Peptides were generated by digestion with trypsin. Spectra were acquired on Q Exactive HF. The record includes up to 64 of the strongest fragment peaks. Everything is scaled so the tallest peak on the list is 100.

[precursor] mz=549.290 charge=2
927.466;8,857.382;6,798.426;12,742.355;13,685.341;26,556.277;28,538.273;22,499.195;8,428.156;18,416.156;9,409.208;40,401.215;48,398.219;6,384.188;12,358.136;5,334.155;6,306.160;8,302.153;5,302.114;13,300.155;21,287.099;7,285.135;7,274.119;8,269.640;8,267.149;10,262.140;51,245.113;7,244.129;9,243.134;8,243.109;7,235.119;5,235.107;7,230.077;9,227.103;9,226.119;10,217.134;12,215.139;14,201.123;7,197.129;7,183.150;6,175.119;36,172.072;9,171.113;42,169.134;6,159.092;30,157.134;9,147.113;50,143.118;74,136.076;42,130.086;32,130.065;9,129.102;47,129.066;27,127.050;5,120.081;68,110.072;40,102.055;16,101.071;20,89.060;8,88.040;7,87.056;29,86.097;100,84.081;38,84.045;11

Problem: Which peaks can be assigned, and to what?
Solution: 175.12 -> y1 +R | 401.22 -> y3 +PE | 538.27 -> y4 +H | 269.64 -> y4 2+ | 685.34 -> y5 +F | 798.43 -> y6 +L | 927.47 -> y7 +E | 171.11 -> b2 +GL | 300.16 -> b3 +E | 384.19 -> y3-NH3 | 143.12 -> a2 | 215.14 -> LE-CO internal | 227.10 -> PE internal | 235.12 -> HP internal | 243.13 -> LE internal | 285.14 -> FH internal | 398.22 -> LFH internal | 84.05 -> E-H2O immonium | 86.10 -> L/I immonium | 102.06 -> E immonium | 110.07 -> H immonium | 120.08 -> F immonium

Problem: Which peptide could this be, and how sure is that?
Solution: GLELFHPER (prob. 0.99)